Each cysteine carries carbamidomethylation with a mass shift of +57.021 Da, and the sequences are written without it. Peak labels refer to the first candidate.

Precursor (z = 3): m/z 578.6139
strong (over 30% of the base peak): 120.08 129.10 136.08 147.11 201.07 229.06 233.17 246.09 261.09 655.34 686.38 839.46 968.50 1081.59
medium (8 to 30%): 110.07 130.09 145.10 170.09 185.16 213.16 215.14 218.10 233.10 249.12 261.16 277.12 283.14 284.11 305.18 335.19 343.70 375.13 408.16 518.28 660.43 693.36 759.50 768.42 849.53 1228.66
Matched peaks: 147.11 y1 +K | 518.28 y4 +ELE | 655.34 y5 +H | 768.42 y6 +I | 839.46 y7 +A | 968.50 y8 +E | 1081.59 y9 +I | 1228.66 y10 +F | 246.09 b2 +MN | 129.10 y1-H2O | 130.09 y1-NH3 | 229.06 b2-NH3 | 218.10 a2 | 233.10 ME-CO internal | 233.17 FI-CO internal | 249.12 EF-CO internal | 261.09 ME internal | 261.16 FI internal | 277.12 EF internal | 375.13 NME internal | 408.16 MEF internal | 110.07 imm H | 120.08 imm F
Peptide candidates:
#1 MNMEFIEAIHELEK | 50%
#2 MNMEFIEALHELEK | 50%
Mass alone cannot separate the I and L versions.
Precursor neutral mass: 1732.820 Da

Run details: Sample organism: Dehalobacter restrictus. Enzyme: trypsin. Instrument = Orbitrap Exploris 480; fragmentation = HCD.